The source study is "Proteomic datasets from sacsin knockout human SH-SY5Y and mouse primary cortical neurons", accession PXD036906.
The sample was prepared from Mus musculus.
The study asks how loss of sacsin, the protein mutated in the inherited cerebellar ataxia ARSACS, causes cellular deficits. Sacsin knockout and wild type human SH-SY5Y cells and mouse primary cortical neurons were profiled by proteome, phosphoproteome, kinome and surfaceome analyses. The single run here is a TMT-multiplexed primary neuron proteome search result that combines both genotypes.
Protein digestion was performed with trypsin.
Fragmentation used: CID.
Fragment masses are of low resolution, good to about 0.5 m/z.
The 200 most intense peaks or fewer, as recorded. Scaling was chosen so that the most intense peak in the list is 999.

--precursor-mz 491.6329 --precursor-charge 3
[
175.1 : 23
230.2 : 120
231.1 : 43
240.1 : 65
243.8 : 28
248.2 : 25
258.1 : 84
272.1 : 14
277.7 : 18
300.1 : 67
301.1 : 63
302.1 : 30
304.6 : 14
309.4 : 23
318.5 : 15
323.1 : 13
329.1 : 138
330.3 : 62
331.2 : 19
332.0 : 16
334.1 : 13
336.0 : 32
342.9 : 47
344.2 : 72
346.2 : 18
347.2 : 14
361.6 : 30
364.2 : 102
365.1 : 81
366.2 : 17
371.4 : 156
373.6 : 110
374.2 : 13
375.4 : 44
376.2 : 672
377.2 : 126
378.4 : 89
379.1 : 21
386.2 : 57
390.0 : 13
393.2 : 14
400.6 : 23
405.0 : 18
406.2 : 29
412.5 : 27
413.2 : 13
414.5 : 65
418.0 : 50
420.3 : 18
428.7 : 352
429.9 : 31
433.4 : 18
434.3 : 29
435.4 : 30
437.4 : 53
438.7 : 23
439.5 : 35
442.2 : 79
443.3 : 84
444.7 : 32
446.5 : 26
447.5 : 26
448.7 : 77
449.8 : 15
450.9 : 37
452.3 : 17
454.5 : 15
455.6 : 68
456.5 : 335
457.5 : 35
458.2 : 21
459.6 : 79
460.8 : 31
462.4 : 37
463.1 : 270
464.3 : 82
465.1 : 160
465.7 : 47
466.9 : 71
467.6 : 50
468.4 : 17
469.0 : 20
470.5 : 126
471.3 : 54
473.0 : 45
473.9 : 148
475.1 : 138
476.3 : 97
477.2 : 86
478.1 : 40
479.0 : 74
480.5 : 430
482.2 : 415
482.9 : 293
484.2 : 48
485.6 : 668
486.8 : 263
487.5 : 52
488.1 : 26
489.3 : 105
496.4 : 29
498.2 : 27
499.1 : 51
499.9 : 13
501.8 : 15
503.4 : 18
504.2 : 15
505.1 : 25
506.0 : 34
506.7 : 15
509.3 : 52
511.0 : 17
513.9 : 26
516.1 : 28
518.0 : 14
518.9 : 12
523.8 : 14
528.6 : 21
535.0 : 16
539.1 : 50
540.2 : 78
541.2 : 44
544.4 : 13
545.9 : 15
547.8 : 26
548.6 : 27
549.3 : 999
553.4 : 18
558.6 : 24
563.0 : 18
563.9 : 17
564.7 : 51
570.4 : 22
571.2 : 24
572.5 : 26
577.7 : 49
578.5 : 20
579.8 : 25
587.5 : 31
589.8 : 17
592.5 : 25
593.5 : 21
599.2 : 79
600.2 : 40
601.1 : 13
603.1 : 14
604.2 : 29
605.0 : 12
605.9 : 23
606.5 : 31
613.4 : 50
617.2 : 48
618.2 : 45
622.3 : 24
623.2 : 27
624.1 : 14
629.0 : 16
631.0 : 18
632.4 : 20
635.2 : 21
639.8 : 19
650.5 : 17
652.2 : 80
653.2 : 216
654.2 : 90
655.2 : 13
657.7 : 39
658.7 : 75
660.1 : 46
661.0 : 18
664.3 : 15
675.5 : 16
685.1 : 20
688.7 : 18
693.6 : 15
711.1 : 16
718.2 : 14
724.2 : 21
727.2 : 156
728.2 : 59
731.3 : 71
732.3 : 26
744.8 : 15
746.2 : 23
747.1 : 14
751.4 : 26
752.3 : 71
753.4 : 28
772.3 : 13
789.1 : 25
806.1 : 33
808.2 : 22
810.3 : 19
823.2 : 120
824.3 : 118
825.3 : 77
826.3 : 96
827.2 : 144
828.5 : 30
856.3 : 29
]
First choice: (+229.16)-QQLQEQLK(+229.16)
Estimated confidence: 0.90
Molecular formula: C59[13C]8H115N15[15N]2O19; Monoisotopic mass: 1471.8764 Da; Backbone bonds with an ion: 4 of 7; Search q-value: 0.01; Protein's organism: Mus musculus; Precursor neutral mass: 1471.877 Da; Order not fixed by the main ion series: Q1-Q4
Assignments:
ion	m/z
b4++	364.2
y4++	373.6
y1+	376.2
y1+ isotope	377.2
b5++	428.7
p-H2O+++	485.6
y2+	489.3
b7++	549.3